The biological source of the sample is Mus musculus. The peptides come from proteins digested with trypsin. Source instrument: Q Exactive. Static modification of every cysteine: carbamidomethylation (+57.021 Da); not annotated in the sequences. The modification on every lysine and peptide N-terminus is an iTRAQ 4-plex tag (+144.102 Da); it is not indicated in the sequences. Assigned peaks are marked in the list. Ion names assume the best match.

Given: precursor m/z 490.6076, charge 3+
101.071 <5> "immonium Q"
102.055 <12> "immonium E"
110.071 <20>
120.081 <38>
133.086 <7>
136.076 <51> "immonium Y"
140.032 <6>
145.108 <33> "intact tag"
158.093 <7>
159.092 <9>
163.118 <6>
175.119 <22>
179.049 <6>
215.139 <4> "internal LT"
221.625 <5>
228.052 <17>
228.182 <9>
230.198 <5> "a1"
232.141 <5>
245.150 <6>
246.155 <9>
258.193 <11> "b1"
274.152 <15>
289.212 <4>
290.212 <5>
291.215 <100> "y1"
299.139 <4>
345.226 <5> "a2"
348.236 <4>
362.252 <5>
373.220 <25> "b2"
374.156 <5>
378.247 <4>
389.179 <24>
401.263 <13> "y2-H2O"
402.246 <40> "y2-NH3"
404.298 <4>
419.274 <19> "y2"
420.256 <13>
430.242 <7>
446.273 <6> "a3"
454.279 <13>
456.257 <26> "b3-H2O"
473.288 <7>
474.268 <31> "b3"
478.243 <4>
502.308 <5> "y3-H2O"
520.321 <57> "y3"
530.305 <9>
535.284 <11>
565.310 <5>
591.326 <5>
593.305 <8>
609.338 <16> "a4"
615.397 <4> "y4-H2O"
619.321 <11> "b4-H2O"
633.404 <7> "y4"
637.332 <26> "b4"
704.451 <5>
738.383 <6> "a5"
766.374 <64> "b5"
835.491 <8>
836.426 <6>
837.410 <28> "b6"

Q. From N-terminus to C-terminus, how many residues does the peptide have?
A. Length: 10 residues.

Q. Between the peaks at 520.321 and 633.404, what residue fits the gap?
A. Peak-to-peak difference 113.083; matches leucine or isoleucine (L/I), residue mass 113.084.

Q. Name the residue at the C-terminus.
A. Lysine (K)

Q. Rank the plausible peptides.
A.
1. LDTYEALTQK (0.99)